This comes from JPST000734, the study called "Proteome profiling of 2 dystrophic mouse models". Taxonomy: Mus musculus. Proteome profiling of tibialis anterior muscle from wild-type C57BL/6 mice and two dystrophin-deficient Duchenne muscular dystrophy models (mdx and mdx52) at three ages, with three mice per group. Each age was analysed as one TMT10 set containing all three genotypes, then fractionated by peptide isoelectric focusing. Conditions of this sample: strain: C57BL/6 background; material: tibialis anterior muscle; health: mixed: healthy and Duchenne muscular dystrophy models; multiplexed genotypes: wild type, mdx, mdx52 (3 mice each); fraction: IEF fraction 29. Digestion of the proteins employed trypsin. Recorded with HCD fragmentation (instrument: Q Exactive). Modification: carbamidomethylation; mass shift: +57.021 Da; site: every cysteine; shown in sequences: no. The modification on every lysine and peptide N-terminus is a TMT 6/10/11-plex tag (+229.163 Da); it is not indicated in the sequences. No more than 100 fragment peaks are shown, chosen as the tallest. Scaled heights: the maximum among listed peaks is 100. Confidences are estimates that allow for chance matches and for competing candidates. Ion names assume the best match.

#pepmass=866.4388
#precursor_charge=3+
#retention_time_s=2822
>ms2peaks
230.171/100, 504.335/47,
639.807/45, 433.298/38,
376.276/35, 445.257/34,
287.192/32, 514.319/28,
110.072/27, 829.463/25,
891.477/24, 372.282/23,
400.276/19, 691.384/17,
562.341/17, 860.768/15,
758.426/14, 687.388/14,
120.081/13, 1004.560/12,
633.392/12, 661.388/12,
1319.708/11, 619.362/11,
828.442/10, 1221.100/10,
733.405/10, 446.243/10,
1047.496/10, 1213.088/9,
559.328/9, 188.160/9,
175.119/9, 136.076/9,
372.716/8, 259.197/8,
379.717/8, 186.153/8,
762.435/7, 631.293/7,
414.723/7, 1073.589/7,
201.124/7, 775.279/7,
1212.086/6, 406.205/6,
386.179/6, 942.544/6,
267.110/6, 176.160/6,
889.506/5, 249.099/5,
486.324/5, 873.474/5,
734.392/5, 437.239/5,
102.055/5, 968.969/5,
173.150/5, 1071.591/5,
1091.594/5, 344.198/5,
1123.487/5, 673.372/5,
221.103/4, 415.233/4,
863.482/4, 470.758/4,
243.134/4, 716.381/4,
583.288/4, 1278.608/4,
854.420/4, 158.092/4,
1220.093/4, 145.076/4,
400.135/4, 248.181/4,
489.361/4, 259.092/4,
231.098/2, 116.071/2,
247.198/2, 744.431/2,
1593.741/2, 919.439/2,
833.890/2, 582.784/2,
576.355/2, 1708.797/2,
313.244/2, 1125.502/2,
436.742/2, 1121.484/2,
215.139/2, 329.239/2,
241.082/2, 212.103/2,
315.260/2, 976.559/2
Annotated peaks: y1 +K (376.276), y2 +G (433.298), y3 +A (504.335), y4 +D (619.362), y5 +N (733.405), y6 +R (889.506), y6++ (445.257), y8++ +CD (582.784), y9 +N (1278.608), y9++ (639.807), y12 +SID (1593.741), y15++ +TQ[Deamidated]L (968.969), b1 +G (287.192), b2 +I (400.276), b3 +N (514.319), b4 +F (661.388), b5 +T (762.435), b6 +Q[Deamidated] (891.477), b7 +L (1004.560), b8 +S (1091.594), b10 +ID (1319.708), b13 +NCD (1708.797), b16++ +RND (1047.496), y5-NH3 (716.381), y6-NH3++ (436.742), y9-NH3++ (631.293), b5-H2O (744.431), b6-H2O (873.474), b8-H2O (1073.589), a1 (259.197), a2 (372.282), a3 (486.324), a4 (633.392), a6 (863.482), prec-NH3+++ (860.768), int(LS) (201.124), int(Q[Deamidated]L-CO) (215.139), int(TQ[Deamidated]) (231.098), int(Q[Deamidated]L) (243.134), int(DRN) (386.179), imm F (120.081), tag ion (230.171)
Leading candidate: GINFTQ[Deamidated]LSIDNCDRNDAGK 0.99
Calculated monoisotopic mass: 2596.2957 Da
Precursor mass error: -0.4 ppm
Backbone bonds with an ion: 16 of 18
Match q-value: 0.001
Source protein: Titin (Ttn, A2ASS6)
Location: 25863-25881
Residues the ladder does not order: I9-D10, C12-D13